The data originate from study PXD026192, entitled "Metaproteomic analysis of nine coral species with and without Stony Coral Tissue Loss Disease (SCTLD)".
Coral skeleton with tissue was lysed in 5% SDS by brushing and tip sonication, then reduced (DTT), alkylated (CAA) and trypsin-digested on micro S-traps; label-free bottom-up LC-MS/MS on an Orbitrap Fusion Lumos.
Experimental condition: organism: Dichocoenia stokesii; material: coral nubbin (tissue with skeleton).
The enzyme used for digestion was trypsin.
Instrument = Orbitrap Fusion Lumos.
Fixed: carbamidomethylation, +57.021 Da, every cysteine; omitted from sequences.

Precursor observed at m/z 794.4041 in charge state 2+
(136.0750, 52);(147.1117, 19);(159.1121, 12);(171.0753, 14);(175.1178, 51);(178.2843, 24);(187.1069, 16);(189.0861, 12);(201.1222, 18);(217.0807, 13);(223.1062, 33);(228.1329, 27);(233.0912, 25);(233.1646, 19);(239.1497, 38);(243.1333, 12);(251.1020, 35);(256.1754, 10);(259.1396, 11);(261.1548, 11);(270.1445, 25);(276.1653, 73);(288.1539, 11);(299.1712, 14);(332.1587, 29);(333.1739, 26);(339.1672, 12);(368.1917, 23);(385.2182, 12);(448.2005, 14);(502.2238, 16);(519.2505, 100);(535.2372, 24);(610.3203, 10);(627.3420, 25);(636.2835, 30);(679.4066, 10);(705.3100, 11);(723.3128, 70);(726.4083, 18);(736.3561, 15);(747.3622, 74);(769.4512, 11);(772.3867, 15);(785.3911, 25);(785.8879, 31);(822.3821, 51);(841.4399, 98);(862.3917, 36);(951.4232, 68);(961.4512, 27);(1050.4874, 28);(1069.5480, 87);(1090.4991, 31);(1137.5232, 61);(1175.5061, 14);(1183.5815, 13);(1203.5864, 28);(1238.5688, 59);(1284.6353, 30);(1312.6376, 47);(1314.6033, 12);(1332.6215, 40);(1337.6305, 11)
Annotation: y1 +R (175.1178); y2 +T (276.1653); y4 +NE (519.2505); y6 +LD (747.3622); y7 +D (862.3917); y8 +V (961.4512); y9 +E (1090.4991); y10 +L (1203.5864); y11 +E (1332.6215); b2 +VR (256.1754); b3 +E (385.2182); b5 +LE (627.3420); b6 +V (726.4083); b7 +D (841.4399); b9 +LD (1069.5480); b10 +N (1183.5815); b11 +E (1312.6376); y2-NH3 (259.1396); y4-NH3 (502.2238); y11-H2O (1314.6033); y12-NH3^2+ (736.3561); b2-NH3 (239.1497); b3-NH3 (368.1917); b5-NH3 (610.3203); a11 (1284.6353); p-H2O^2+ (785.3911); p-NH3^2+ (785.8879); internal EL (243.1333)
Potential peptides:
  VRELEVDLDNETR | 99%
PTMs: none | Chemical formula: C65H110N20O26 | Theoretical neutral mass: 1586.7900 Da | Explained intensity: 52%